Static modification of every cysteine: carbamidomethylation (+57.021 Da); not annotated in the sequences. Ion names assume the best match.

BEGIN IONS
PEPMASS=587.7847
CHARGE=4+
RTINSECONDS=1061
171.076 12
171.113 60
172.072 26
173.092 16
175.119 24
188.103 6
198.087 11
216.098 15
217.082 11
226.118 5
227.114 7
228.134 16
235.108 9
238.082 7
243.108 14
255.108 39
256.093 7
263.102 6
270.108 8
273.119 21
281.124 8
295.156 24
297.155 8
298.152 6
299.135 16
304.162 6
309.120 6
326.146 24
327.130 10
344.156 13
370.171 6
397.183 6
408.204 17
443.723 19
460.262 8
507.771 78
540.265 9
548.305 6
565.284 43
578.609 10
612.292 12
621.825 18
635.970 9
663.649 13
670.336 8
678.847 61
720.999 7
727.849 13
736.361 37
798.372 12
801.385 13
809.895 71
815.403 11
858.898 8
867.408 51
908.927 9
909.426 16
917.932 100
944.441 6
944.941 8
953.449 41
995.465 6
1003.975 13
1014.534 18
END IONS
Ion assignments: 171.113 b2, 172.072 int. GN, 173.092 int. TA, 175.119 y1, 188.103 int. NT-CO, 198.087 int. NT-H2O, 216.098 int. NT, 217.082 int. TD, 228.134 b3, 235.108 int. DF-CO, 243.108 int. AGN, 255.108 int. GNT-H2O, 263.102 int. DF, 273.119 int. GNT, 295.156 y4²⁺, 304.162 y2, 344.156 int. AGNT, 408.204 y6²⁺, 443.723 y7²⁺, 460.262 y3, 507.771 y8²⁺, 540.265 y13³⁺, 565.284 y9²⁺, 578.609 y14³⁺, 612.292 y15³⁺, 621.825 y10²⁺, 635.970 y16³⁺, 670.336 y11-NH3²⁺, 678.847 y11²⁺, 727.849 y12-NH3²⁺, 736.361 y12²⁺, 798.372 y6-NH3, 801.385 y13-NH3²⁺, 809.895 y13²⁺, 815.403 y6, 858.898 y14-NH3²⁺, 867.408 y14²⁺, 908.927 y15-H2O²⁺, 909.426 y15-NH3²⁺, 917.932 y15²⁺, 944.441 y16-H2O²⁺, 944.941 b18²⁺, 953.449 y16²⁺, 995.465 y17-NH3²⁺, 1003.975 y17²⁺, 1014.534 y8
Assignment: VAGNTATDFDNIDKAPEERER, secure, 99%
Modifications: none; Elemental formula: C97H154N30O38; Monoisotopic mass: 2347.1040 Da; Share of listed intensity explained: 87%; Species: Roseburia intestinalis

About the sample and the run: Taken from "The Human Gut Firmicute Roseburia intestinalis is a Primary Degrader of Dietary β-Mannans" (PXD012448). The sample was prepared from Roseburia intestinalis L1-82. Sample details: strain: L1-82; genome: PRJNA30005; medium: YCFA with 0.5% acetylated galactoglucomannan; time: mid-exponential phase. enzyme=trypsin. Data were collected with HCD fragmentation on Q Exactive.